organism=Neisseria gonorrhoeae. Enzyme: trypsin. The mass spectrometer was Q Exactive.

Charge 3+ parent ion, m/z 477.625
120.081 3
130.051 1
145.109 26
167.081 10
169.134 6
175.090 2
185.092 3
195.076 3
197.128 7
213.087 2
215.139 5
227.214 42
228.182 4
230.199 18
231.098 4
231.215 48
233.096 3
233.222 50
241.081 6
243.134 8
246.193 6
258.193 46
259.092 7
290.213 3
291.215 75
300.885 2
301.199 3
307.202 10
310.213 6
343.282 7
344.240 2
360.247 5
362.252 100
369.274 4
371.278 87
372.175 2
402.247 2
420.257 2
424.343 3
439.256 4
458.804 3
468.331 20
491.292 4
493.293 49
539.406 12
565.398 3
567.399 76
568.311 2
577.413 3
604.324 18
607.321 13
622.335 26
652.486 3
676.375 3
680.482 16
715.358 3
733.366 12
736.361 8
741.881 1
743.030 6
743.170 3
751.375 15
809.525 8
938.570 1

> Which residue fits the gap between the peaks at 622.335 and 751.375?
Gap 129.040: glutamate (E), residue mass 129.043.

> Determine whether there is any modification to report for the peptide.
Yes, the peptide bears an iTRAQ 4-plex tag on the N-terminus and an iTRAQ 4-plex tag on K10.

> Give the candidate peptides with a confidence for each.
{"(+144.10)-LIPVLEEMAK(+144.10)": "99%"}

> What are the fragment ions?
* 145.109 = intact tag
* 169.134 = PV-CO internal
* 197.128 = PV internal
* 215.139 = LE-CO internal
* 230.199 = a1
* 231.098 = EE-CO internal
* 241.081 = EE-H2O internal
* 243.134 = LE internal
* 258.193 = b1
* 259.092 = EE internal
* 291.215 = y1
* 310.213 = IPV internal
* 343.282 = a2
* 344.240 = y2-H2O
* 362.252 = y2
* 371.278 = b2
* 372.175 = LEE internal
* 439.256 = PVLE internal
* 468.331 = b3
* 493.293 = y3
* 539.406 = a4
* 567.399 = b4
* 604.324 = y4-H2O
* 622.335 = y4
* 652.486 = a5
* 680.482 = b5
* 733.366 = y5-H2O
* 751.375 = y5
* 809.525 = b6
* 938.570 = b7